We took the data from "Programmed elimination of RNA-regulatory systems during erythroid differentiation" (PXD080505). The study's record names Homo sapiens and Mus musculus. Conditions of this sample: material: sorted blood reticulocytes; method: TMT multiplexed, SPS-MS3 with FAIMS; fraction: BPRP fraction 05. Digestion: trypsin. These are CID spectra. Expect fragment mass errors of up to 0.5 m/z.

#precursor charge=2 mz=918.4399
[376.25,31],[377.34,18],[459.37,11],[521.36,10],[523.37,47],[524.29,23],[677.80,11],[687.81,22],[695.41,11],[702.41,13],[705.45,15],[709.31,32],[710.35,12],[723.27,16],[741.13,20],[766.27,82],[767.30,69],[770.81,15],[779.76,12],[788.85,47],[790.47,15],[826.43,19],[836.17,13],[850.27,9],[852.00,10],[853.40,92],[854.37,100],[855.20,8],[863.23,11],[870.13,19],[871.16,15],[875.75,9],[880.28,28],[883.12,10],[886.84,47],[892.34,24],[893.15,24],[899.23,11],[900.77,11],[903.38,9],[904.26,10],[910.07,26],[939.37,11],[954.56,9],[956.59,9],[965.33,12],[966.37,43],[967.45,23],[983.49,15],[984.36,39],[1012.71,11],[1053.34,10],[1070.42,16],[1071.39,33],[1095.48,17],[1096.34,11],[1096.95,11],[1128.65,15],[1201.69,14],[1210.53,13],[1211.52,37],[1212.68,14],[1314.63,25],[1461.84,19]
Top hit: FLSDYDELSGWM(ox)K(tmt) 99%
Formula: C81[13C]4H123N16[15N]O26S | Calculated mass: 1834.8650 Da | Mass error: +0.1 ppm | Backbone bonds with an ion: 9 of 12 | From protein: Spectrin alpha chain, erythrocytic 1 (Spta1, P08032) | Residues: 373-385 | Species: Mus musculus
Fragment annotation:
853.40	y5
766.27	y4
788.85	y11²⁺
523.37	y2
966.37	y6
709.31	y3
376.25	y1
967.45	y6 M+1
741.13	b6
870.13	b7
1095.48	y7
1070.42	b9
723.27	b6-H2O
983.49	b8
1210.53	y8
710.35	y3 M+1
965.33	b8-H2O
1096.34	y7 M+1